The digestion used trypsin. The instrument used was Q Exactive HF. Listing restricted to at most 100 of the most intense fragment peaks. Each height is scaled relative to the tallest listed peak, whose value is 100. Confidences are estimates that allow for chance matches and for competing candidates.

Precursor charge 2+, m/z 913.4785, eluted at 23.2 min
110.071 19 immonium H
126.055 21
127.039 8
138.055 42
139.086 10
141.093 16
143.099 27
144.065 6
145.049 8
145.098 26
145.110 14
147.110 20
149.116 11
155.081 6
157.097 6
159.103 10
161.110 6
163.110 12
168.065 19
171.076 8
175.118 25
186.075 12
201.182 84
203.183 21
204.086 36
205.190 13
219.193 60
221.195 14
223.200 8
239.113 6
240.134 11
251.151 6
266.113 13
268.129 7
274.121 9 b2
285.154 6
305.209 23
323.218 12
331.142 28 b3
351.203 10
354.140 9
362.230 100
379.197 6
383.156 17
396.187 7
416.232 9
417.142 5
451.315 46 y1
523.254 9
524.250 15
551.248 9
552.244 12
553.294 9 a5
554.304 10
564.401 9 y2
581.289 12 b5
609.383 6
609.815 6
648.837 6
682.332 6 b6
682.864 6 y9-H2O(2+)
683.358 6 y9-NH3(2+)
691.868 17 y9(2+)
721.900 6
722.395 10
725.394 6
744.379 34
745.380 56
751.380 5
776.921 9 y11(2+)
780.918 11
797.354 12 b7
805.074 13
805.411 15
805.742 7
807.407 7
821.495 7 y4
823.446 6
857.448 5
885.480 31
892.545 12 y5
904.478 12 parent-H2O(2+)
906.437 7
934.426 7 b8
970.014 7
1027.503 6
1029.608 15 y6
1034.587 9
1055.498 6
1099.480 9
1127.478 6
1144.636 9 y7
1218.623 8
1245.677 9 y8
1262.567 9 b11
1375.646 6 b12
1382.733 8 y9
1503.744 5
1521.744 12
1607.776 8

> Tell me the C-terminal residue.
K, lysine.

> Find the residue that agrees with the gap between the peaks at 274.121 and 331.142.
Observed 57.021, residue mass 57.021, matched to glycine (G).

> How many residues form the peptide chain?
Residue count: 13.

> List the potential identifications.
1. LC(cam)GIHTDHAEQIK(itraq8), probability 0.99

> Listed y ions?
y1, y2, y4, y5, y6, y7, y8, y9 and y11.

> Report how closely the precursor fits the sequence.
Calculated m/z: 913.4802; error: -1.9 ppm.

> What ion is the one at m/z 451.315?
m/z 451.315 represents y1, namely the last residue (K), charge 1+.

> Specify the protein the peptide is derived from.
Spectrin alpha chain (C7M84_018870, A0A3R7LUE4), residues 325 to 337.